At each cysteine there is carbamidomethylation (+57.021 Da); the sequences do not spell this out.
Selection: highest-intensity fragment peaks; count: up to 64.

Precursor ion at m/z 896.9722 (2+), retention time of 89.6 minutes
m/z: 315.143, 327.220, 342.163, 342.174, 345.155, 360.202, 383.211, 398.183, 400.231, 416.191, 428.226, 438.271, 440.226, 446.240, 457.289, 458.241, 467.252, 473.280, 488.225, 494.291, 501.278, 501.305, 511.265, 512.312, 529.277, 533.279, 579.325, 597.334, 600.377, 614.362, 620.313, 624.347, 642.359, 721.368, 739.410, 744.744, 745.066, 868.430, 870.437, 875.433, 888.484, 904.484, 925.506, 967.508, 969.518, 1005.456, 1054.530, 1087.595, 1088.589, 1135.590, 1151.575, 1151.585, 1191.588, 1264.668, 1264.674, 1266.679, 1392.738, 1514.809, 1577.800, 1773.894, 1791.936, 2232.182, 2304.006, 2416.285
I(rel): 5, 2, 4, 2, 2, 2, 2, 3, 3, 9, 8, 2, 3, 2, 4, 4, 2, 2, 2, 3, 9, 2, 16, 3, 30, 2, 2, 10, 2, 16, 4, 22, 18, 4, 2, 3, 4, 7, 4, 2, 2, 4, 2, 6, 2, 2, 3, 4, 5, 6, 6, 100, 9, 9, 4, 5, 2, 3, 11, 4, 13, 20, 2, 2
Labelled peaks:
y3 +GQR: 360.20
y4 +I: 473.28
y5 +M(+15.99): 620.31
y6 +T: 721.37
y7 +F: 868.43
y8 +V: 967.51
y9 +S: 1054.53
y10 +P: 1151.59
y11 +L: 1264.67
y13 +GA: 1392.74
b4: 458.24
b5 +A: 529.28
b6 +L: 642.36
b7 +P: 739.41
b9 +SV: 925.51
y14-CH4SO: 1514.81
b3-H2O: 383.21
b4-H2O: 440.23
b5-H2O: 511.27
b6-H2O: 624.35
a5: 501.28
a6: 614.36
int WGA: 315.14
int TWG: 345.16
int TWGA: 416.19
int WGAL: 428.23
Suggested sequence: ITWGALPSVFTM(+15.99)IGQR
P(correct): 99%
Other possibilities: -
Modifications: oxidation on M12
Theoretical neutral mass: 1791.9342 Da
Intensity explained: 63%
Backbone bonds with an ion: 11 of 15
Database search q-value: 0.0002
Precursor neutral mass: 1791.930 Da

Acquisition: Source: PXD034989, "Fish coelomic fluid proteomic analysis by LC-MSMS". The sample was digested using trypsin. Acquisition instrument: timsTOF Pro.